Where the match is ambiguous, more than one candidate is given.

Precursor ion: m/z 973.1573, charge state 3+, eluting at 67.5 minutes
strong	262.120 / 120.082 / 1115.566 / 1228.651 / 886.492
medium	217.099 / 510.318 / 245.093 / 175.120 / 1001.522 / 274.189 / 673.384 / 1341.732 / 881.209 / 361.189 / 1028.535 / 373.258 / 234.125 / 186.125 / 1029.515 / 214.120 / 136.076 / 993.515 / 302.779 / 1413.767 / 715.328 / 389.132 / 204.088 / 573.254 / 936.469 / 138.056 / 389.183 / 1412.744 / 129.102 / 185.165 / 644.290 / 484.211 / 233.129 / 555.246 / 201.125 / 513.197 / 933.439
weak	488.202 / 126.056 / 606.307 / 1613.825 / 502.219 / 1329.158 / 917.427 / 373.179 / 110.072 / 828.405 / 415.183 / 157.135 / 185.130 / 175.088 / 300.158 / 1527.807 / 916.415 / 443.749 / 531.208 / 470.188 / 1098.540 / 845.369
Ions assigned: 175.120 (y1 +R); 274.189 (y2 +V); 373.258 (y3 +V); 510.318 (y4 +H); 673.384 (y5 +Y); 886.492 (y7 +GK(fo)); 443.749 (y7²⁺); 1001.522 (y8 +D); 1115.566 (y9 +N); 1228.651 (y10 +I); 1341.732 (y11 +I); 936.469 (y16²⁺); 1028.535 (y18²⁺ +AI); 262.120 (b2 +FN); 361.189 (b3 +V); 933.439 (b9); 1098.540 (y9-NH3); 245.093 (b2-NH3); 845.369 (b8-NH3); 916.415 (b9-NH3); 234.125 (a2); 157.135 (internal-IA-CO); 185.130 (internal-IA); 186.125 (internal-NV-CO); 214.120 (internal-NV); 300.158 (internal-DIA); 389.132 (internal-GTDD); 415.183 (internal-DDIA); 110.072 (imm. H); 120.082 (imm. F); 136.076 (imm. Y)
Top hit: FNVGTDDIAIEESNAIINDGK(fo)YHVVR
Assignment confidence: highly likely
Next best: none
Modifications: formylation on K21
Elemental formula: C127H197N35O44
Theoretical neutral mass: 2916.4254 Da
Matched intensity: 72%
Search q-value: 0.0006
Order not shown by the fragments: F1-N2, G4-I8, E11-A15, G20-K21

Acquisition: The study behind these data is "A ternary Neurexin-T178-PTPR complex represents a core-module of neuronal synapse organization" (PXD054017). Organisms in this study: Mus musculus and Rattus norvegicus. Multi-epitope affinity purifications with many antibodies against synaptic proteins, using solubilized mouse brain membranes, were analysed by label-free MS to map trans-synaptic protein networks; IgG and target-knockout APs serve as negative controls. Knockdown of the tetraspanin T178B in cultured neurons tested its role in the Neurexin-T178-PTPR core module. Cleaved with trypsin. Fragmentation | HCD.